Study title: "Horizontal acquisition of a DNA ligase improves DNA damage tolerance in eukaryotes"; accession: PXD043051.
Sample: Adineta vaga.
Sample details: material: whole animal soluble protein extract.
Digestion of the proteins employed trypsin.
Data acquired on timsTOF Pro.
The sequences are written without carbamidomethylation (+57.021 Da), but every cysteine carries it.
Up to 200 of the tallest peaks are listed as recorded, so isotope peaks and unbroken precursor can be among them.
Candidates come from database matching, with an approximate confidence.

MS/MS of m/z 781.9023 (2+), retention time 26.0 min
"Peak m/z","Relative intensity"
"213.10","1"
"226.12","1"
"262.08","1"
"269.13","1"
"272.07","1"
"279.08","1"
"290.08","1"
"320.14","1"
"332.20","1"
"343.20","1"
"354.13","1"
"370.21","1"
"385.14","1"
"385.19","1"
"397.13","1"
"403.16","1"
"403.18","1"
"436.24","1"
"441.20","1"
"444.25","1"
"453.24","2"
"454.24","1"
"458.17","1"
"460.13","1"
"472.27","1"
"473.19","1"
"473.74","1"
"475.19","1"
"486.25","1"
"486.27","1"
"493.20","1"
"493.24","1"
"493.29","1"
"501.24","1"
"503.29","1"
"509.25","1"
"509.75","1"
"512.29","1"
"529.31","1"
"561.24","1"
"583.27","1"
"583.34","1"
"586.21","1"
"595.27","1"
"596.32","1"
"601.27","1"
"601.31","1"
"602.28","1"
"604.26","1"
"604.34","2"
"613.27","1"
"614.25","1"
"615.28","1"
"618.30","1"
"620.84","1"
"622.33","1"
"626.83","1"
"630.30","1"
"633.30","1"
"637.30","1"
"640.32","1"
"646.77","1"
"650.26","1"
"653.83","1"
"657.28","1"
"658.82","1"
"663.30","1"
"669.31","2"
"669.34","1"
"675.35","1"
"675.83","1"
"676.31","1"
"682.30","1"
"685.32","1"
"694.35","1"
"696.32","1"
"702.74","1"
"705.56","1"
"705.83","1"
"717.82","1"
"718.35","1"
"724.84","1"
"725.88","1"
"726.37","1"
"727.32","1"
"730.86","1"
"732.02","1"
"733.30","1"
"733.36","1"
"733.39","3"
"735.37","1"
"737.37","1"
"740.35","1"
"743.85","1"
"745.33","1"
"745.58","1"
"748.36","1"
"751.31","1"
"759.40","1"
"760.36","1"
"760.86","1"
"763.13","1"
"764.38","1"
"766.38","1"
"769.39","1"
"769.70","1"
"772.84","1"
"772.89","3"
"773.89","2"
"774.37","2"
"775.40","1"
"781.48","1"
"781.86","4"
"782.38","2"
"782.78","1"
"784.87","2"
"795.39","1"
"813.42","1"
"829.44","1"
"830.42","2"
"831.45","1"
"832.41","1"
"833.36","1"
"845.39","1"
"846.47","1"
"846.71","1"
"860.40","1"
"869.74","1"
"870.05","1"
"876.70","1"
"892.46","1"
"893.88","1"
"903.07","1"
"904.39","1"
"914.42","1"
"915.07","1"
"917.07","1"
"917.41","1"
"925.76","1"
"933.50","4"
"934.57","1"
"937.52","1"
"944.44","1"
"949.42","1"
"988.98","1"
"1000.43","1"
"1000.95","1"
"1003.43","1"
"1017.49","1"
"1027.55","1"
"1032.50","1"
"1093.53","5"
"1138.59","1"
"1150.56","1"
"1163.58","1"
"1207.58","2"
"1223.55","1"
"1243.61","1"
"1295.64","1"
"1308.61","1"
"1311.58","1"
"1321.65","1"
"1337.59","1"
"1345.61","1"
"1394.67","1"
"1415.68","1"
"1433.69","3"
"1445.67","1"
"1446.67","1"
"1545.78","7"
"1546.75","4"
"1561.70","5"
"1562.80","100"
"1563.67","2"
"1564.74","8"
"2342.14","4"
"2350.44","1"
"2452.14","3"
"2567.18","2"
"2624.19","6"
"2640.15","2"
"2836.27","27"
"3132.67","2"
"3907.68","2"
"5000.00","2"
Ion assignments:
m/z 226.12: b2-NH3
m/z 453.24: b4-NH3
m/z 486.27: y4-NH3
m/z 503.29: y4
m/z 604.34: y5
m/z 613.27: b5-NH3
m/z 630.30: b5
m/z 733.39: y6
m/z 829.44: y7-NH3
m/z 830.42: b7
m/z 846.47: y7
m/z 933.50: y8
m/z 1093.53: y9
m/z 1207.58: y10
m/z 1243.61: b11-NH3
m/z 1562.80: precursor
First choice: KNINCSIETSLQR - possible or KNINCSIETSIQR - unlikely